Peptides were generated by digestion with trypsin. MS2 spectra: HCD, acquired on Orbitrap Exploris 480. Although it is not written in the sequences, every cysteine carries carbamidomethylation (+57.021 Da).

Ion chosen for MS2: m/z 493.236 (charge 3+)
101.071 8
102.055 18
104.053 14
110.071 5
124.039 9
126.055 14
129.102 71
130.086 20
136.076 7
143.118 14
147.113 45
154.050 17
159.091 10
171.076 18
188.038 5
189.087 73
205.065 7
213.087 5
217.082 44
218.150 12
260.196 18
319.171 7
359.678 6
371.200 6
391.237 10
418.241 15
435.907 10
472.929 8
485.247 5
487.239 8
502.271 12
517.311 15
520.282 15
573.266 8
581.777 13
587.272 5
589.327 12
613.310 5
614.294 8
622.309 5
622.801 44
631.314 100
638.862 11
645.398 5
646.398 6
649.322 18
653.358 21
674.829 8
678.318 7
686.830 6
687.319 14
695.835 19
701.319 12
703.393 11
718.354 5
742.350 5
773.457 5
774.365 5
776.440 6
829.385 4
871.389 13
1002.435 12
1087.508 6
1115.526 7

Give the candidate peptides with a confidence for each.
1) SEVRDNQEEMLK [99%]

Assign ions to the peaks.
147.11 y1; 260.20 y2; 391.24 y3; 520.28 y4; 649.32 y5; 581.78 y9++; 631.31 y10++; 695.84 y11++; 217.08 b2; 587.27 b5; 701.32 b6; 829.39 b7; 129.10 y1-H2O; 130.09 y1-NH3; 502.27 y4-H2O; 573.27 y9-NH3++; 622.31 y10-H2O++; 622.80 y10-NH3++; 686.83 y11-H2O++; 687.32 y11-NH3++; 189.09 a2; 485.25 int VRDN; 101.07 immonium Q; 102.06 immonium E; 104.05 immonium M

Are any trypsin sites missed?
1 missed: after R4.

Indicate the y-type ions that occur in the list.
y1, y2, y3, y4, y5, y9, y10 and y11.

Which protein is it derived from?
Glutamine synthetase (DWX27_13175, A0A412P7W7, Bacteroides intestinalis), residues 480 to 491; it is shared, with other genes numbering 3.